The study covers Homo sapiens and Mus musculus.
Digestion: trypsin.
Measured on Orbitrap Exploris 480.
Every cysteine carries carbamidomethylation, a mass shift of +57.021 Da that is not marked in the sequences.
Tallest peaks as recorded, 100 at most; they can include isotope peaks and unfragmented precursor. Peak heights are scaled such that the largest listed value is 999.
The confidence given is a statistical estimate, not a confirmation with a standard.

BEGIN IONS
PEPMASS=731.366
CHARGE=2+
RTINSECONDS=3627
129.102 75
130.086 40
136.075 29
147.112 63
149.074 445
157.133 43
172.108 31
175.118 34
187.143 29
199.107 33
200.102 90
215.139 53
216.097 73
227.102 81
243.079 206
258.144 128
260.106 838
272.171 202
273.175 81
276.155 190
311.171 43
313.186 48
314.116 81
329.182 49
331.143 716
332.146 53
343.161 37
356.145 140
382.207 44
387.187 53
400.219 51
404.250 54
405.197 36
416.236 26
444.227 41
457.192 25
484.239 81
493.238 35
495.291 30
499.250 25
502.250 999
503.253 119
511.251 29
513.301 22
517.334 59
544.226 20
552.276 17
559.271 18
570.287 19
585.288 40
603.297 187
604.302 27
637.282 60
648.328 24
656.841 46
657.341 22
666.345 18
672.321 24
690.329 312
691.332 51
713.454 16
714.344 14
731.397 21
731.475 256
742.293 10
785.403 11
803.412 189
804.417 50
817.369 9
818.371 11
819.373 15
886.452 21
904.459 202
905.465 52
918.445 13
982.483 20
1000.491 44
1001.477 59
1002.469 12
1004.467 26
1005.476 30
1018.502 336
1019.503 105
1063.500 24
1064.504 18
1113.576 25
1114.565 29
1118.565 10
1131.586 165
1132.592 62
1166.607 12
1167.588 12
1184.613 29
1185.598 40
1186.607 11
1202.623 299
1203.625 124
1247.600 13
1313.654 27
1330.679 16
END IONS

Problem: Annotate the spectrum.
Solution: 147.112 = y(1), 276.155 = y(2), 405.197 = y(3), 502.250 = y(4), 603.297 = y(5), 690.329 = y(6), 803.412 = y(7), 904.459 = y(8), 1018.502 = y(9), 1131.586 = y(10), 1202.623 = y(11), 1330.679 = y(12), 260.106 = b(2), 331.143 = b(3), 444.227 = b(4), 129.102 = y(1)-18, 130.086 = y(1)-17, 258.144 = y(2)-18, 387.187 = y(3)-18, 484.239 = y(4)-18, 585.288 = y(5)-18, 672.321 = y(6)-18, 785.403 = y(7)-18, 886.452 = y(8)-18, 1000.491 = y(9)-18, 1001.477 = y(9)-17, 1113.576 = y(10)-18, 1114.565 = y(10)-17, 1184.613 = y(11)-18, 1185.598 = y(11)-17, 1313.654 = y(12)-17, 656.841 = y(12)-18(2+), 243.079 = b(2)-17, 314.116 = b(3)-17, 172.108 = internal QA-28, 187.143 = internal TL-28, 199.107 = internal TP, 200.102 = internal QA, 215.139 = internal TL, 216.097 = internal NT, 227.102 = internal PE, 311.171 = internal LNT-18, 313.186 = internal QAL, 329.182 = internal LNT, 356.145 = internal PEE, 400.219 = internal ALNT, 457.192 = internal TPEE, 332.146 = b(3) 13C, 503.253 = y(4) 13C, 604.302 = y(5) 13C, 657.341 = y(12)-18(2+) 13C, 691.332 = y(6) 13C, 804.417 = y(7) 13C, 905.465 = y(8) 13C, 1019.503 = y(9) 13C, 1132.592 = y(10) 13C, 1186.607 = y(11)-17 13C, 1203.625 = y(11) 13C

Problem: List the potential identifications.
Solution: MQALNTLSTPEEK
Confidence: 99%

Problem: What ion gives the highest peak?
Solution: The ion y(4) accounts for m/z 502.250: the last 4 residues (PEEK), charge 1+.